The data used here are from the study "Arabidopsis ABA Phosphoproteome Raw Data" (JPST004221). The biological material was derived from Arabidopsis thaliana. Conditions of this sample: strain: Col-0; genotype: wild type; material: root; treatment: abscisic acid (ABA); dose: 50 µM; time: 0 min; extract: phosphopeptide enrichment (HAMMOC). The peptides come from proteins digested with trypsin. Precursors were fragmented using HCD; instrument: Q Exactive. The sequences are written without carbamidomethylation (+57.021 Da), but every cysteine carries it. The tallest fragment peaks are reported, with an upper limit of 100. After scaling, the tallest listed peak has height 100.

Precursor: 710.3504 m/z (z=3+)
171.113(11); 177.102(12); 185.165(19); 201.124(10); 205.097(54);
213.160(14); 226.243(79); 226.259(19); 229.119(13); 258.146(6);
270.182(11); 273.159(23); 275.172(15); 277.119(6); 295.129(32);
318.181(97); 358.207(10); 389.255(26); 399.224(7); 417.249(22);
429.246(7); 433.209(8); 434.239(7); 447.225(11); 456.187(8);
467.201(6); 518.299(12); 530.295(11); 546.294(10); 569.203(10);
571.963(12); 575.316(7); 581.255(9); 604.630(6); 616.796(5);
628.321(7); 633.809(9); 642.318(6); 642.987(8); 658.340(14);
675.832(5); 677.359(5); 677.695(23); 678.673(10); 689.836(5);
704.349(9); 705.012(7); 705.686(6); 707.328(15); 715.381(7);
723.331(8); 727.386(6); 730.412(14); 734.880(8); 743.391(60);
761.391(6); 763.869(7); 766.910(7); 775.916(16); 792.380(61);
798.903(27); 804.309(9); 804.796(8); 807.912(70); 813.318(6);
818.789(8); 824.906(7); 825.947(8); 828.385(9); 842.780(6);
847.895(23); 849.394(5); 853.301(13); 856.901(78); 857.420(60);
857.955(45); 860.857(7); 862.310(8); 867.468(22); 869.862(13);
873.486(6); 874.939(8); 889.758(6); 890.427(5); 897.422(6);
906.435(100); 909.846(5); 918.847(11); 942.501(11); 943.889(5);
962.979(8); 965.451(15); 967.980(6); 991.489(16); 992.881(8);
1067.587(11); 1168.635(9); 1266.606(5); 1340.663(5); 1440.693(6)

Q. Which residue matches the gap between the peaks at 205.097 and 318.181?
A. The gap comes to 113.084. The residue that fits is leucine or isoleucine (L/I), residue mass 113.084.

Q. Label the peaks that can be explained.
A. y2 (275.172), y3 (456.187), y7 (828.385), y8 (965.451), y11 (1266.606), y11++ (633.809), y12++ (707.328), y13++ (763.869), y14++ (792.380), y15++ (856.901), y16++ (906.435), y16+++ (604.630), y17++ (962.979), y17+++ (642.318), y18++ (991.489), b2 (205.097), b3 (318.181), b4 (417.249), b5 (546.294), y2-NH3 (258.146), y3-H3PO4 (358.207), y4-H3PO4 (429.246), y5-H3PO4 (530.295), y7-H3PO4 (730.412), y8-H3PO4 (867.468), y8-H3PO4++ (434.239), y10-H3PO4 (1067.587), y11-H3PO4 (1168.635), y12-H3PO4++ (658.340), y14-H3PO4++ (743.391), y15-H3PO4++ (807.912), y15-CH4SO++ (824.906), y15-H2O++ (847.895), y16-H2O++ (897.422), y18-H3PO4++ (942.501), a2 (177.102), a4 (389.255), a5 (518.299), precursor-H3PO4+++ (677.695), precursor-H2O+++ (704.349), internal-GI (171.113), internal-IV-CO (185.165), internal-TV (201.124), internal-IV (213.160), internal-VE (229.119), internal-GIV (270.182), internal-GIVE (399.224)

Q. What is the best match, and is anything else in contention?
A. FGIVEGLM[+15.9949]TTVHSITAT[+79.9663]QK (prob. 95%)